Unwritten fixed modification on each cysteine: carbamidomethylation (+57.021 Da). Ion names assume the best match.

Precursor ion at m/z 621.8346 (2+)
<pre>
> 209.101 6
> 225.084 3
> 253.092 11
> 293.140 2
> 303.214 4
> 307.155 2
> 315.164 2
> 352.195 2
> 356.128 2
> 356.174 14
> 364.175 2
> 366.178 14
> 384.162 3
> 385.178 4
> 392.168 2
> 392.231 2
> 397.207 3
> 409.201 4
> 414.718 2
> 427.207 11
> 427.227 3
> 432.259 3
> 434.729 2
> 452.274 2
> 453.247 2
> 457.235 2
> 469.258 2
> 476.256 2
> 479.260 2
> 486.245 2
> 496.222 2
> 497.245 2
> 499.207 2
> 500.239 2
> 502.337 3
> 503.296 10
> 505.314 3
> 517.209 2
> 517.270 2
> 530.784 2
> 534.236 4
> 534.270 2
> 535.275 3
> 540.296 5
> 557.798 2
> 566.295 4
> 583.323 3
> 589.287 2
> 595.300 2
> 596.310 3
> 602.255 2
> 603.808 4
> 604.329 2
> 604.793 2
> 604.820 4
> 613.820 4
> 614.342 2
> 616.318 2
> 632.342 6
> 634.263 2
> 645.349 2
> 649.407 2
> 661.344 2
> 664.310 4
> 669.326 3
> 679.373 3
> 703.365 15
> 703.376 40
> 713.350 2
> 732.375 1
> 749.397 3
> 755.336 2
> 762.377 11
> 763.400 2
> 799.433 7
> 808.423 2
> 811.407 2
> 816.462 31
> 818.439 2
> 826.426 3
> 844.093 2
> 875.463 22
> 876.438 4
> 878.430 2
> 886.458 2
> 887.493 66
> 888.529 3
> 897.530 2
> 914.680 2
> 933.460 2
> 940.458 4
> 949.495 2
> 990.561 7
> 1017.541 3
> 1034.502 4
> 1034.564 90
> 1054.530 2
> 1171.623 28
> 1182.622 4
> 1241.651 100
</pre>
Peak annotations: y9+ at 1034.564 | y8+ at 887.493 | y6+ at 703.376 | y7+ at 816.462 | y10+ at 1171.623 | b3+ at 356.174 | b4+ at 427.207 | y4+ at 503.296 | y7-NH3+ at 799.433 | b2+ at 209.101 | y5+ at 632.342 | b5+ at 540.296 | y2+ at 303.214 | b4-H2O+ at 409.201 | b9+ at 940.458 | y9-NH3+ at 1017.541 | b8-H2O++ at 397.207 | y3+ at 432.259 | int(HFAL) at 469.258 | y6++ at 352.195 | b8+ at 811.407
Best match: AHFALAEAEKR
Certainty: 0.99
Modifications: none
Chemical formula: C55H87N17O16
Calculated monoisotopic mass: 1241.6517 Da
Backbone bonds with an ion: 9 of 10
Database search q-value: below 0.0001

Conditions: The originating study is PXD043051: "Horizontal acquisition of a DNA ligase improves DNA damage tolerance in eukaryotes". Derived from Adineta vaga. Conditions of this sample: material: whole animal soluble protein extract. The digestion used trypsin. Instrument | timsTOF Pro.